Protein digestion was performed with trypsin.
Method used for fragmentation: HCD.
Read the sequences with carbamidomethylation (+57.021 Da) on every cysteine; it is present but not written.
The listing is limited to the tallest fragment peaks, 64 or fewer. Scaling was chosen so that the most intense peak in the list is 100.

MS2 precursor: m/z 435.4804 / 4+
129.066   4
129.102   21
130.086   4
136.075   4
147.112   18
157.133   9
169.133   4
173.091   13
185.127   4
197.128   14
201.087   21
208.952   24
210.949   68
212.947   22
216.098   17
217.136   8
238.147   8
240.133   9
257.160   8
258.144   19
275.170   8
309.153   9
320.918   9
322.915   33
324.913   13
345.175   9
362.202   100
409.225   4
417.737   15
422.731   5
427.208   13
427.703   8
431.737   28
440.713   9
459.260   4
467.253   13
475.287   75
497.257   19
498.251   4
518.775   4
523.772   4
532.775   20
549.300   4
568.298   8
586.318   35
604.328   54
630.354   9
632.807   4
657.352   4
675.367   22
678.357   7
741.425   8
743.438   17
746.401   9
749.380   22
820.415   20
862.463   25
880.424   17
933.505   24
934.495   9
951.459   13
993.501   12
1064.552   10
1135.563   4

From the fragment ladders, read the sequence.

Given a precursor m/z of 435.4804 and a charge of 4+, the neutral mass equals 1737.892 Da.

Here is the y series, read from the C-terminus and starting from water plus a proton (19.018):
y1 147.112: +128.094 = K
y2 275.170: +128.058 = Q
y3 362.202: +87.032 = S
y4 475.287: +113.085 = L/I
y5 604.328: +129.041 = E
y6 675.367: +71.039 = A
y7 746.401: +71.034 = A
What is left from the last y ion to MH+: 992.50 = an open gap

Series: b; read from: N-terminus; start: a proton (1.007):
b 549.300: +548.293 = an open gap
b 749.380: +200.080 = a gap, perhaps A + E
b 862.463: +113.083 = L/I
b 993.501: +131.038 = M
b 1064.552: +71.051 = A

Sequence with mass gaps: <548.293><200.080>LMAAELSQK. Read L as L or I.

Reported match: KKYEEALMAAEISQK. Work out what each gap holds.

KKYE weighs 548.296, for the gap of 548.293.
EA weighs 200.080, for the gap of 200.080.
Whole peptide: calculated 1737.897 Da, measured 1737.892.

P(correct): 0.99
Labelled peaks: b2++ = 129.10, y1-NH3 = 130.09, immonium Y = 136.08, y1 = 147.11, internal-AL-CO = 157.13, y3-NH3++ = 173.09, internal-AL = 185.13, internal-EA = 201.09, internal-SQ = 216.10, y4++ = 238.15, y2-H2O = 257.16, y2-NH3 = 258.14, y2 = 275.17, y3-NH3 = 345.18, y3 = 362.20, b7-H2O++ = 422.73, b7++ = 431.74, y4 = 475.29, b8++ = 497.26, b9-H2O++ = 523.77, b9++ = 532.78, b4 = 549.30, b10++ = 568.30, y5-H2O = 586.32, y5 = 604.33, b11++ = 632.81, y6-H2O = 657.35, y6 = 675.37, y7 = 746.40, b6 = 749.38, b7 = 862.46, b8 = 993.50, b9 = 1064.55, b10 = 1135.56